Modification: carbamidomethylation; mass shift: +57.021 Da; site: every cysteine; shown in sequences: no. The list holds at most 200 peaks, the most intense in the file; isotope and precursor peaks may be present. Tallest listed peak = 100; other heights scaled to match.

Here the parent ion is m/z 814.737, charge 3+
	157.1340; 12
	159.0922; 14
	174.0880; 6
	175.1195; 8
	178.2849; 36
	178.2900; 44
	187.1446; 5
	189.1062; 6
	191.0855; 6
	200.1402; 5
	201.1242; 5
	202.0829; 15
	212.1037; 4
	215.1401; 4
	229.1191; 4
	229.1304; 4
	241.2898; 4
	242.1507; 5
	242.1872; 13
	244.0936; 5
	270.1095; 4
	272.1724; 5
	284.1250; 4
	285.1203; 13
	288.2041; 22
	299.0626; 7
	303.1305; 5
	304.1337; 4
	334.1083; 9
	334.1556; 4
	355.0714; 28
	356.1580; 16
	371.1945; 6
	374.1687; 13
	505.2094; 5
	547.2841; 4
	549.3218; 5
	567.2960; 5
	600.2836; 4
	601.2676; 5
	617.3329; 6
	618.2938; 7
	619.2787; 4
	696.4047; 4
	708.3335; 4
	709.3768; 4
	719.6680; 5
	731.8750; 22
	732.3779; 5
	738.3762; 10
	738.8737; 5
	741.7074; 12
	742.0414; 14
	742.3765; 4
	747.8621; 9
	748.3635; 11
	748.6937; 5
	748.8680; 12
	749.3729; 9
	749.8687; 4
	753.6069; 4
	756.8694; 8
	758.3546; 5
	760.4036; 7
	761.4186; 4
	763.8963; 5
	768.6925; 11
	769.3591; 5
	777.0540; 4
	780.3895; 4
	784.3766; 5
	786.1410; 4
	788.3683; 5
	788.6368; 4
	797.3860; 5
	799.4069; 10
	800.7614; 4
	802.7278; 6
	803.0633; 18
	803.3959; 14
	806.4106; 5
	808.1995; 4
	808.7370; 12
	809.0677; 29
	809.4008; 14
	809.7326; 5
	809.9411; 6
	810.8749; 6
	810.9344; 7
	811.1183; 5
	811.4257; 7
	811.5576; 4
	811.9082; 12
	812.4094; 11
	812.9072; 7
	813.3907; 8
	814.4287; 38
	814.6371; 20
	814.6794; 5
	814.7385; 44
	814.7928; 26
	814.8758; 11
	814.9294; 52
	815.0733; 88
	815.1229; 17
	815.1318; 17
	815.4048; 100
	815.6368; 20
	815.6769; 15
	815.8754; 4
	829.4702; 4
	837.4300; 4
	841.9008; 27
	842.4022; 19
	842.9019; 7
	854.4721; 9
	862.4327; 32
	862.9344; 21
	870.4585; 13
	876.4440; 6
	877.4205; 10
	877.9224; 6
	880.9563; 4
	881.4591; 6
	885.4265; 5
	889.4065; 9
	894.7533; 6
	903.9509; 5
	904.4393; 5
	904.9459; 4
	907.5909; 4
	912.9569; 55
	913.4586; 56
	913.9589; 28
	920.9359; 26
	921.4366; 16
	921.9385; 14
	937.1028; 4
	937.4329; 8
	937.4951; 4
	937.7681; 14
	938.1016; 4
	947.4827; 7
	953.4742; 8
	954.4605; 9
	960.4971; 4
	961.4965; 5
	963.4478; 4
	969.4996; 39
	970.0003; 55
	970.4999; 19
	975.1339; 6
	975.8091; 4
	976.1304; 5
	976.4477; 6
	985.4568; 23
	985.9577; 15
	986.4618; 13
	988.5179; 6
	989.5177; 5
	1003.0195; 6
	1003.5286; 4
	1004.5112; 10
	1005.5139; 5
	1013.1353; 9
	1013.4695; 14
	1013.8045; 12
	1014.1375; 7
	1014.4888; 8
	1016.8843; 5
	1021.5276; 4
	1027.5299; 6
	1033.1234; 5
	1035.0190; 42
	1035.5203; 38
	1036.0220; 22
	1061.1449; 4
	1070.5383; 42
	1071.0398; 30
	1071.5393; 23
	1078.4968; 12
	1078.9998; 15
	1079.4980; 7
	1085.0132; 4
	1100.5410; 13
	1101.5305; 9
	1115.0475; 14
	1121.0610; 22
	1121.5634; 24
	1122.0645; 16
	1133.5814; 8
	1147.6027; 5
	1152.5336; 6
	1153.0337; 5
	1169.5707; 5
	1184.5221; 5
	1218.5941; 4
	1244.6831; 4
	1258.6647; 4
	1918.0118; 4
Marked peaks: y1 +R 175.1195 | y2 +L 288.2041 | y6 760.4036 | y9 +NMK 1133.5814 | y9^2+ 567.2960 | y12^2+ +NEV 738.3762 | y13^2+ +F 811.9082 | y14^2+ +T 862.4327 | y15^2+ +T 912.9569 | y16^2+ +L 969.4996 | y17^2+ +M 1035.0190 | y18^2+ +A 1070.5383 | y19^2+ +T 1121.0610 | b2 +NS 202.0829 | b3 +T 303.1305 | b4 +A 374.1687 | b5 +M 505.2094 | b6 +L 618.2938 | b15^2+ 841.9008 | y6-CH4SO 696.4047 | y15-CH4SO^2+ 880.9563 | y15-H2O^2+ 903.9509 | y15-NH3^2+ 904.4393 | y16-CH4SO^2+ 937.4951 | y16-H2O^2+ 960.4971 | y17-CH4SO^2+ 1003.0195 | b3-H2O 285.1203 | b4-H2O 356.1580 | b6-H2O 600.2836 | b6-NH3 601.2676 | a2 174.0880 | precursor-H2O^3+ 808.7370 | precursor-NH3^3+ 809.0677 | precursor^3+ 814.7385 | int. TAM 304.1337 | y12^2+ isotope 738.8737 | precursor-NH3^3+ isotope 809.4008 | precursor-NH3^3+ 2nd isotope 809.7326 | y13^2+ isotope 812.4094 | y13^2+ 2nd isotope 812.9072 | b15^2+ isotope 842.4022 | b15^2+ 2nd isotope 842.9019 | y14^2+ isotope 862.9344 | y15-CH4SO^2+ isotope 881.4591 | y15-NH3^2+ isotope 904.9459 | y15^2+ isotope 913.4586 | y15^2+ 2nd isotope 913.9589 | y16^2+ isotope 970.0003 | y16^2+ 2nd isotope 970.4999 | y17-CH4SO^2+ isotope 1003.5286 | y17^2+ isotope 1035.5203 | y17^2+ 2nd isotope 1036.0220 | y18^2+ isotope 1071.0398 | y18^2+ 2nd isotope 1071.5393 | y19^2+ isotope 1121.5634 | y19^2+ 2nd isotope 1122.0645
Candidate peptides:
1. NSTAMLTTFNEVNMKPIM(ox)DLR (prob. 0.95)
Mods: oxidation on M18
Formula: C103H172N28O34S3
Share of listed intensity explained: 40%
Bonds covered: 12 of 20
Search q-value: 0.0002
Source protein: Dihydrolipoyllysine-residue succinyltransferase component of 2-oxoglutarate dehydrogenase complex (sucB, P0AFG7)
Location: 197-217

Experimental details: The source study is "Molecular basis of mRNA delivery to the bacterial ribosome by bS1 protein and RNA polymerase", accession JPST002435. Sample: Escherichia coli. Recorded for this sample: fraction: peptide SEC fraction 7. For digestion, trypsin was used. The instrument in this experiment was Orbitrap Fusion Lumos; ions were fragmented by HCD.